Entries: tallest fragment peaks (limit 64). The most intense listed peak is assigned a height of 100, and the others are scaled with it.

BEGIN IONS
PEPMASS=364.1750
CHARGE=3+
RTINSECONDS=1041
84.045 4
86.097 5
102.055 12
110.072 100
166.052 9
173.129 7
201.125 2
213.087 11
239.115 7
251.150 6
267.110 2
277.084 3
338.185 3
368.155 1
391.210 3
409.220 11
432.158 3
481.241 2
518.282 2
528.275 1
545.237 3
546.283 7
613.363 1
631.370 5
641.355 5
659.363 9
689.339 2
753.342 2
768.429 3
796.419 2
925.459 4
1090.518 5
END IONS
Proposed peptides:
* HTVAHIHEM[+15.9949] - almost certain
Modified residues: oxidation on M9 | Formula: C46H71N15O14S | Monoisotopic mass: 1089.5026 Da | Error: +0.6 ppm | Explained intensity: 95% | Bonds covered: 7 of 8 | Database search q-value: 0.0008 | Protein's organism: Homo sapiens | Residues the ladder does not order: H1-T2
Peak identities:
84.045  immonium E-H2O
86.097  immonium L/I
102.055  immonium E
110.072  immonium H
166.052  y1
173.129  int TV-CO
201.125  int TV
239.115  b2
251.150  int HI
267.110  int HE
277.084  y2-H2O
338.185  b3
368.155  y3-CH4SO
391.210  b4-H2O
409.220  b4
432.158  y3
481.241  y4-CH4SO
518.282  a5
528.275  b5-H2O
545.237  y4
546.283  b5
631.370  a6
641.355  b6-H2O
659.363  b6
689.339  y6-CH4SO
753.342  y6
768.429  a7
796.419  b7
925.459  b8
1090.518  precursor

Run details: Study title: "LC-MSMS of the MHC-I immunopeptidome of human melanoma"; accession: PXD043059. The sample comes from Homo sapiens. Experimental condition: extract: MHC class I immunoprecipitated peptides. No enzymatic digestion preceded the measurement of these peptides. For these measurements the instrument was orbitrap.